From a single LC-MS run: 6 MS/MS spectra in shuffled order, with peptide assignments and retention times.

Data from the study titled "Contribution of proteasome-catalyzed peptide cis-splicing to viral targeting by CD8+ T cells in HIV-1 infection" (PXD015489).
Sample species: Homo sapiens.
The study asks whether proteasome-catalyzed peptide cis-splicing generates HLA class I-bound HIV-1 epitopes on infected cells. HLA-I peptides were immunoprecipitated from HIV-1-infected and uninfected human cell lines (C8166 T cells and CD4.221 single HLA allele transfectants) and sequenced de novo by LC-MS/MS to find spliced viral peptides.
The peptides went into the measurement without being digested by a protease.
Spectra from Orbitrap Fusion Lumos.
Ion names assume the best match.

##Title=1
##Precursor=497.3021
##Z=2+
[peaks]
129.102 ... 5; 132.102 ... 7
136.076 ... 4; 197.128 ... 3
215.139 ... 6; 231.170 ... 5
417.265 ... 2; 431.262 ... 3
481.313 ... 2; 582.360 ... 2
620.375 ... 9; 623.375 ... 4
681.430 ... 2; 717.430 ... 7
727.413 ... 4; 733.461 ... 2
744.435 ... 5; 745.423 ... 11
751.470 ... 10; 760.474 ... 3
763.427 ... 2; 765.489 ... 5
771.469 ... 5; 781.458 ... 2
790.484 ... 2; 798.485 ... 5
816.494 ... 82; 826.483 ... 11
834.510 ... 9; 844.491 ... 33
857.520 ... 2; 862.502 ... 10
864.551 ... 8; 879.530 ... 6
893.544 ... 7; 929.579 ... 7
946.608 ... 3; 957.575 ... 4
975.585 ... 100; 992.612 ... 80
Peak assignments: 132.10 is y1; 231.17 is y2; 623.38 is y5; 751.47 is y6; 864.55 is y7; 763.43 is b6; 862.50 is b7; 733.46 is y6-H2O; 481.31 is b4-H2O; 582.36 is b5-H2O; 745.42 is b6-H2O; 844.49 is b7-H2O; 215.14 is a2; 834.51 is a7; 136.08 is immonium Y
Sequence: ELKKTYVL
How sure: 99%
Competing matches: none found
Eluted at 32.2 min

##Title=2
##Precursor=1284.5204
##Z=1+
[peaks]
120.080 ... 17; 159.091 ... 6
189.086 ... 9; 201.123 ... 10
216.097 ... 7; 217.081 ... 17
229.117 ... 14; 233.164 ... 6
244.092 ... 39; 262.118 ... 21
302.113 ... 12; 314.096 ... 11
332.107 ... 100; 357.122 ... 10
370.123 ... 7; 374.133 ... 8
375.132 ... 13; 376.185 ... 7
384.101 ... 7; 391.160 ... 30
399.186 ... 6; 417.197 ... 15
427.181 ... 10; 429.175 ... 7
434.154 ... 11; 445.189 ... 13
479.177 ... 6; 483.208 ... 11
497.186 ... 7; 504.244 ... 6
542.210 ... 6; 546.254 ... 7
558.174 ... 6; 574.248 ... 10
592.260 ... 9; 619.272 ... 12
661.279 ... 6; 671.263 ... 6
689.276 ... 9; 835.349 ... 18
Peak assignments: 217.08 is b2; 332.11 is b3; 445.19 is b4; 592.26 is b5; 835.35 is b7; 574.25 is b5-H2O; 689.28 is b6-NH3; 189.09 is a2; 417.20 is a4; 357.12 is internal-NEM-H2O; 375.13 is internal-NEM; 376.19 is internal-DLF; 391.16 is internal-FNE; 504.24 is internal-LFNE; 120.08 is immonium F; 159.09 is immonium W
Sequence: SEDLFNEMNW
How sure: 95%
Competing matches: none found
Eluted at 84.6 min

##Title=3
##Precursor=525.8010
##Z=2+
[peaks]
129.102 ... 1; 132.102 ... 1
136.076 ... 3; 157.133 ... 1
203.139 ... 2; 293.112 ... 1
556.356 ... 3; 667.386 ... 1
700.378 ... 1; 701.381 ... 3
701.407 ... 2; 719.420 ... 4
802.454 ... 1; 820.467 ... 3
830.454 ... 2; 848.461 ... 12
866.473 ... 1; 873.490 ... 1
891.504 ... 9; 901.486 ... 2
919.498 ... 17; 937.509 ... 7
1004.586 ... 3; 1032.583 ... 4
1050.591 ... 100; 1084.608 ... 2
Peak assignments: 132.10 is y1; 203.14 is y2; 866.47 is y7; 556.36 is b5; 719.42 is b6; 848.46 is b7; 919.50 is b8; 701.41 is b6-H2O; 830.45 is b7-H2O; 901.49 is b8-H2O; 157.13 is a2; 820.47 is a7; 891.50 is a8; 1050.59 is parent; 136.08 is immonium Y
Sequence: ALRSKYEAL
How sure: 98%
Competing matches: none found
Eluted at 29.3 min

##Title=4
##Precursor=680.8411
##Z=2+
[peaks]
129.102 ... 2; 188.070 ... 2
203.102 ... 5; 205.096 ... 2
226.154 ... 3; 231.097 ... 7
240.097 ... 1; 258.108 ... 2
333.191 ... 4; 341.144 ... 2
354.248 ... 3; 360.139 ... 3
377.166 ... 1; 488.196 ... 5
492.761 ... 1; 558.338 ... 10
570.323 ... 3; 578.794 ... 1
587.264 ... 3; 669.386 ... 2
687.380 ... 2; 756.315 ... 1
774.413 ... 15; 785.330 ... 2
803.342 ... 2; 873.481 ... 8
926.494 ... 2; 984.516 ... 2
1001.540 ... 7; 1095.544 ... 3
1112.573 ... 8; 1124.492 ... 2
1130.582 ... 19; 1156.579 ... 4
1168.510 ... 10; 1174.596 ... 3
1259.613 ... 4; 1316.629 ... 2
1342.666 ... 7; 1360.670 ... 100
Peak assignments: 205.10 is y1; 333.19 is y2; 558.34 is y4; 687.38 is y5; 774.41 is y6; 873.48 is y7; 1001.54 is y8; 1130.58 is y9; 1259.61 is y10; 231.10 is b2; 360.14 is b3; 488.20 is b4; 587.26 is b5; 803.34 is b7; 1156.58 is b10; 578.79 is b10(2+); 984.52 is y8-NH3; 492.76 is y8-NH3(2+); 1112.57 is y9-H2O; 785.33 is b7-H2O; 203.10 is a2; 1360.67 is parent; 226.15 is internal-PK; 240.10 is internal-EQ-H2O; 258.11 is internal-EQ; 354.25 is internal-PKK
Sequence: TEEQVSEPKKW
How sure: 99%
Competing matches: none found
Eluted at 28.1 min

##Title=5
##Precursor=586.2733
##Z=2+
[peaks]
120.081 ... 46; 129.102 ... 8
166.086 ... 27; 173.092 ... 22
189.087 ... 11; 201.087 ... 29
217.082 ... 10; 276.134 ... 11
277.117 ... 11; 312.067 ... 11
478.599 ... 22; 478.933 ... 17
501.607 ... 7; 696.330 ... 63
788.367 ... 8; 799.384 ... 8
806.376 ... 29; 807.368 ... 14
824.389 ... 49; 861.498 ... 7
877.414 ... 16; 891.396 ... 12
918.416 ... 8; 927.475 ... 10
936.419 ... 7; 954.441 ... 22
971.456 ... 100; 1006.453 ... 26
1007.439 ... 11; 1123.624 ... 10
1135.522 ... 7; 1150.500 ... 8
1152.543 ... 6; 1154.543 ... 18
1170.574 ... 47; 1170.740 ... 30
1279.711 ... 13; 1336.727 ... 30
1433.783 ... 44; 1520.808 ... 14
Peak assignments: 166.09 is y1; 696.33 is y6; 824.39 is y7; 971.46 is y8; 201.09 is b2; 877.41 is b8; 1006.45 is b9; 277.12 is y2-H2O; 806.38 is y7-H2O; 807.37 is y7-NH3; 173.09 is a2; 189.09 is internal-ST; 276.13 is internal-FQ; 120.08 is immonium F
Sequence: AEFQGRSTEF
How sure: 99%
Competing matches: none found
Eluted at 35.7 min

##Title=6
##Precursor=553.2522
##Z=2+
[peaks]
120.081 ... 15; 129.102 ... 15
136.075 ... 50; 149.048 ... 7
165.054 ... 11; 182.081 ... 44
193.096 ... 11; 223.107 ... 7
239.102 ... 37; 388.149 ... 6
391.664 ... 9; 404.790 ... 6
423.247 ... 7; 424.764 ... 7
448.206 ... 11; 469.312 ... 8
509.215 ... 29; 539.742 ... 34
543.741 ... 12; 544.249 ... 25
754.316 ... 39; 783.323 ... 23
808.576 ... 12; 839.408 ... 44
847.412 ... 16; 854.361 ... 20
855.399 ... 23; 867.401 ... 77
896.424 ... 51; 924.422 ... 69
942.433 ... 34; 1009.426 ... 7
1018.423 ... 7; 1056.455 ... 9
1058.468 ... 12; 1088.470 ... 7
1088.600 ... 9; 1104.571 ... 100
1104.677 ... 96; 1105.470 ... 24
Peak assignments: 182.08 is y1; 239.10 is y2; 855.40 is y7; 942.43 is y8; 754.32 is b6; 867.40 is b7; 924.42 is b8; 223.11 is a2; 839.41 is a7; 896.42 is a8; 544.25 is parent-H2O(2+); 136.08 is immonium Y
Sequence: YSERSMLGY
How sure: 99%
Competing matches: none found
Eluted at 42.9 min